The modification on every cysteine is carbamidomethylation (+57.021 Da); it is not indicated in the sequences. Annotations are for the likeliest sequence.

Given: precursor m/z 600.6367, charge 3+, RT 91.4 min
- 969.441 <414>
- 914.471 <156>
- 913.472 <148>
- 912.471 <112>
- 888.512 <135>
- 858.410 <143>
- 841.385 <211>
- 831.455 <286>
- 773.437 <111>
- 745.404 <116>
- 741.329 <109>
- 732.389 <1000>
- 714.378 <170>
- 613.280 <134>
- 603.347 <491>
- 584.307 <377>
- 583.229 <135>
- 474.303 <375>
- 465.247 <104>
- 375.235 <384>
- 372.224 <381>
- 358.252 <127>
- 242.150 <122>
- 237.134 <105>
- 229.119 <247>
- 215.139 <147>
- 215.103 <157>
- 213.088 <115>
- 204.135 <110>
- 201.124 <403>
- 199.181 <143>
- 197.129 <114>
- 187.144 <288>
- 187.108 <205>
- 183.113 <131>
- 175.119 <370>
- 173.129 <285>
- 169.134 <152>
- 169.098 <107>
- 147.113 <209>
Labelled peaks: 169.098: internal-VS-H2O | 175.119: y_1 | 187.108: internal-VS | 201.124: a_2 | 229.119: b_2 | 237.134: internal-VH | 375.235: y_3 | 465.247: b_4 | 474.303: y_4 | 603.347: y_5 | 714.378: y_6-H2O | 732.389: y_6 | 831.455: y_7 | 841.385: b_7 | 969.441: b_8
Rank 1: VEVHFNDQVEEVSIR
Confidence: 99%
Mods: none
Chemical formula: C78H122N22O27
Explained intensity: 54%
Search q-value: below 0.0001
Species: Rattus norvegicus
Measured neutral mass: 1798.888 Da

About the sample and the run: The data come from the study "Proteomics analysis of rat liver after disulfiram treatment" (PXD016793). The biological material was derived from Rattus norvegicus. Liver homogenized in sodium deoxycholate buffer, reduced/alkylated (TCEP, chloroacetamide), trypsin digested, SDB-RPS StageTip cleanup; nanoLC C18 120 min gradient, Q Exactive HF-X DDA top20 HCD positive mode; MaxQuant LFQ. Digestion was done with trypsin. Peptides were fragmented with HCD.